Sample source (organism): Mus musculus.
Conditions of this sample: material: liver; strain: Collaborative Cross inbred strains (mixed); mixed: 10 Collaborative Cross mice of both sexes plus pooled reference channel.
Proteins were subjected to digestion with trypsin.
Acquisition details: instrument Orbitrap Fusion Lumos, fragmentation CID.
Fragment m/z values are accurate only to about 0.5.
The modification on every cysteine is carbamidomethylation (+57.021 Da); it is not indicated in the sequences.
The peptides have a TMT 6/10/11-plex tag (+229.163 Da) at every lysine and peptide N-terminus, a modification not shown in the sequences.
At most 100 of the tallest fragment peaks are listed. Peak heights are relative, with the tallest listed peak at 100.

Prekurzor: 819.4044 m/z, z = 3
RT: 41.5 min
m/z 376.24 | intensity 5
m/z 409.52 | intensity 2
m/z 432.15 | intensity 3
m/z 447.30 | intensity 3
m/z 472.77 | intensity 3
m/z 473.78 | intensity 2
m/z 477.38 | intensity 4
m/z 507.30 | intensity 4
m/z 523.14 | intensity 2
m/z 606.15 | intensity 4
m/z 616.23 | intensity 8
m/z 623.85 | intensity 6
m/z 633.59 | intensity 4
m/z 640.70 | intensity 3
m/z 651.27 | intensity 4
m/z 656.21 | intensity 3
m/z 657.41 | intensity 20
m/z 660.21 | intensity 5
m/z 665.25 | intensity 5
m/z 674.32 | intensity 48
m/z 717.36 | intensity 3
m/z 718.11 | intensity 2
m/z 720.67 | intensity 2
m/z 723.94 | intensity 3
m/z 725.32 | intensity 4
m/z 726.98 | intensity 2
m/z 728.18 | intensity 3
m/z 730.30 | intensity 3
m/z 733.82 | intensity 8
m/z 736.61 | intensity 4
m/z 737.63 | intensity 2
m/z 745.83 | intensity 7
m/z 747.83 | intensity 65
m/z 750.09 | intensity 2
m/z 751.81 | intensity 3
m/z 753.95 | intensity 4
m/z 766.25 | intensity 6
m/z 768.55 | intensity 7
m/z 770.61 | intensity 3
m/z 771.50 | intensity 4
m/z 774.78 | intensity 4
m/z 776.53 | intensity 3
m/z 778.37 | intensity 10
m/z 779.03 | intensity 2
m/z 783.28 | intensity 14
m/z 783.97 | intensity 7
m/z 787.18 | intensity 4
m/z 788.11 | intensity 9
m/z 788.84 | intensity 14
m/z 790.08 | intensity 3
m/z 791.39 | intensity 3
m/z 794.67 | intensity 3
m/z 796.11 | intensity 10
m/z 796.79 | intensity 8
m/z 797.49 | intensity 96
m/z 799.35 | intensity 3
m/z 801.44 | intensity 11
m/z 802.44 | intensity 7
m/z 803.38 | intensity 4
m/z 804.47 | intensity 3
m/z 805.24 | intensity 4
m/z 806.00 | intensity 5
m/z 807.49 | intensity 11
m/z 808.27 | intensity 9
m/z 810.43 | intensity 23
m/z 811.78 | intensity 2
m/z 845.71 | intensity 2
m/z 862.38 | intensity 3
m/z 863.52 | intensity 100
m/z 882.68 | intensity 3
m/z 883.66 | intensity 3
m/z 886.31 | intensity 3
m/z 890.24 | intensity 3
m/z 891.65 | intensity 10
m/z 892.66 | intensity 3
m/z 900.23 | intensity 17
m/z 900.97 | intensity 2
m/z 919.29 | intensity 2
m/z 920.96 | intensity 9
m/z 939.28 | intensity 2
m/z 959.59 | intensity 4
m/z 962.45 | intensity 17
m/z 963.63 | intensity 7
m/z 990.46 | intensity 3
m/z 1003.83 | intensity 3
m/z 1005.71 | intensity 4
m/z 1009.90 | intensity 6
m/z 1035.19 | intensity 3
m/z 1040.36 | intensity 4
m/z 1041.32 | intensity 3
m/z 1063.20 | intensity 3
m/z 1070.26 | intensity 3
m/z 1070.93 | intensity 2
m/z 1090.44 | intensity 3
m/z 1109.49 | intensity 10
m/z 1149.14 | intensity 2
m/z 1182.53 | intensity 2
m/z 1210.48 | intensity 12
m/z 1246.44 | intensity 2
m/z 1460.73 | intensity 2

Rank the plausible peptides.
SPSDMATSGFHFVPCETK
How sure: 0.99

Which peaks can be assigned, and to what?
376.24 y1, 766.25 y4, 863.52 y5, 962.45 y6, 1109.49 y7, 920.96 y14^2, 616.23 b4, 919.29 b7, 1210.48 b10, 674.32 b11^2, 747.83 b12^2, 797.49 b13^2, 990.46 b16^2, 788.84 b13-H2O^2 or b13-NH3^2, 963.63 y6 iso1

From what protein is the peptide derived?
Tetratricopeptide repeat protein 39B (Ttc39b, Q8BYY4), residues 27 to 44.